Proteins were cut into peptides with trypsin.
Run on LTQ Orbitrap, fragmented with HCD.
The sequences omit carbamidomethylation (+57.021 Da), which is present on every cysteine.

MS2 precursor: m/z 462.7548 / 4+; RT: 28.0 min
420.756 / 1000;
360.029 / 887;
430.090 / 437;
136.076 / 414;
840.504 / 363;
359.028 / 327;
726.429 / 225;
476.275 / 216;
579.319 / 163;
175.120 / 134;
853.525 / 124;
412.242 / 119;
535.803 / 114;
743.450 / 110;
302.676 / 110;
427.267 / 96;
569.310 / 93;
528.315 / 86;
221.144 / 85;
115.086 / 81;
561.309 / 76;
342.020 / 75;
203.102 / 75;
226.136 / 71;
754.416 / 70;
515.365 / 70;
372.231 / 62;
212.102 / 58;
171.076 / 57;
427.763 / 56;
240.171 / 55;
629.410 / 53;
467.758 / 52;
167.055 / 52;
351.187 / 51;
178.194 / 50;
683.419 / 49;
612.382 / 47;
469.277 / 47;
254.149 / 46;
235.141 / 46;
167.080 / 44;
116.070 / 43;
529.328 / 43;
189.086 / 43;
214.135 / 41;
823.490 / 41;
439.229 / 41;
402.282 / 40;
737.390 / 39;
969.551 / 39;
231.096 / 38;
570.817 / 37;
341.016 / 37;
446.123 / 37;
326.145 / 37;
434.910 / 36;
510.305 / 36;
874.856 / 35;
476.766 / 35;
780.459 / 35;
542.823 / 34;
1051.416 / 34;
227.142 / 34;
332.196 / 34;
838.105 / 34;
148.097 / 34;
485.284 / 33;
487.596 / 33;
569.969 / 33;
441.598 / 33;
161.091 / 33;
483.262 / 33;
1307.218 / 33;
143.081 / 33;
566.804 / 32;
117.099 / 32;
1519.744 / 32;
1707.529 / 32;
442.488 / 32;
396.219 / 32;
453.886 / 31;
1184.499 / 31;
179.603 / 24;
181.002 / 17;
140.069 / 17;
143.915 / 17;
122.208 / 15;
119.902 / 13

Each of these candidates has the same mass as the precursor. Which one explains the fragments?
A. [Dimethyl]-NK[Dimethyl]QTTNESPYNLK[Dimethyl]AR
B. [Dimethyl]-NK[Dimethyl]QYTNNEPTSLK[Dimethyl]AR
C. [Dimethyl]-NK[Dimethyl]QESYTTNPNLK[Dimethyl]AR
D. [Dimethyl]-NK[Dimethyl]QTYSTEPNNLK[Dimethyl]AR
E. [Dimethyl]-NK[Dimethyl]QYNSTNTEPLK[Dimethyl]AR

D.

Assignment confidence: fairly confident
Marked peaks:
a1 115.086
imm(Y) 136.076
b1 143.081
int. ST-CO 161.091
int. ST-H2O 171.076
y1 175.120
int. ST 189.086
int. TE-CO 203.102
int. PN 212.102
b3 2+ 214.135
int. TE 231.096
int. PNN 326.145
y6 2+ 372.231
y3 402.282
y7-NH3 2+ 412.242
y7 2+ 420.756
b3 427.267
int. PNNL 439.229
y8-H2O 2+ 476.275
y8-NH3 2+ 476.766
y8 2+ 485.284
b4-H2O 510.305
y4 515.365
b4 528.315
y9 2+ 535.803
y14 3+ 569.310
y10 2+ 579.319
y5-NH3 612.382
y5 629.410
y6-NH3 726.429
y6 743.450
y7-NH3 823.490
y7 840.504
y8 969.551